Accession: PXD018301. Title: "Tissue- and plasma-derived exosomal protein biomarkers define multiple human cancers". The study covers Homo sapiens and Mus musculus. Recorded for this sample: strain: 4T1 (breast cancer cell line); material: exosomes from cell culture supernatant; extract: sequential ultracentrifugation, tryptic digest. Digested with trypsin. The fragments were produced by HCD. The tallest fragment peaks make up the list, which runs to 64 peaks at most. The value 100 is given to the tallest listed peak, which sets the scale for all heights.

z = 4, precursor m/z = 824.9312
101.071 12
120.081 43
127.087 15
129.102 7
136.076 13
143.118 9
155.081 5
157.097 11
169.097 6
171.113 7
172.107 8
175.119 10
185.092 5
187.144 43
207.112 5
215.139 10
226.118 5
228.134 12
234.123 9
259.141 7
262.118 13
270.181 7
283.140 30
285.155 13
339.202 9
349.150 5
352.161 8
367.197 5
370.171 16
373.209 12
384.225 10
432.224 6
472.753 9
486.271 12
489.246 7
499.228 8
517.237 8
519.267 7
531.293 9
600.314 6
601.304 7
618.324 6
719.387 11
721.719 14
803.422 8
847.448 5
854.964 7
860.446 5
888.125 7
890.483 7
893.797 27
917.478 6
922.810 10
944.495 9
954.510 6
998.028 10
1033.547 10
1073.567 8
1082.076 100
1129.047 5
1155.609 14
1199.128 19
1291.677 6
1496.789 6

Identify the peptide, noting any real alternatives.
#1 VGLNFSPGQSFPASQAHLRVTASPQSLC[Carbamidomethyl]ALR (prob. 99%)

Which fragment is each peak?
101.071 -> imm Q | 120.081 -> imm F | 127.087 -> int. PG-CO | 129.102 -> a2 | 143.118 -> int. GL-CO | 155.081 -> int. PG | 157.097 -> b2 | 169.097 -> int. PA | 171.113 -> int. GL | 175.119 -> y1 | 185.092 -> int. SP | 226.118 -> int. PQ | 228.134 -> int. LN | 234.123 -> int. NF-CO | 262.118 -> int. NF | 270.181 -> b3 | 283.140 -> int. PGQ | 285.155 -> int. GLN | 349.150 -> int. NFS | 367.197 -> b4-NH3 | 370.171 -> int. SPGQ | 384.225 -> b4 | 432.224 -> int. GLNF | 472.753 -> y8^2+ | 517.237 -> int. PGQSF | 519.267 -> y4 | 531.293 -> b5 | 600.314 -> b6-H2O | 601.304 -> b6-NH3 | 618.324 -> b6 | 719.387 -> y6 | 721.719 -> y20^3+ | 847.448 -> y7 | 854.964 -> y15^2+ | 890.483 -> y16^2+ | 893.797 -> y25^3+ | 922.810 -> y26^3+ | 944.495 -> y8 | 954.510 -> y17^2+ | 1033.547 -> y19^2+ | 1073.567 -> y20-NH3^2+ | 1082.076 -> y20^2+ | 1155.609 -> y21^2+ | 1199.128 -> y22^2+ | 1291.677 -> y24^2+

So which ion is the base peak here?
At m/z 1082.076: y20^2+, corresponding to the last 20 residues (PASQAHLRVTASPQSLCALR), charge 2+.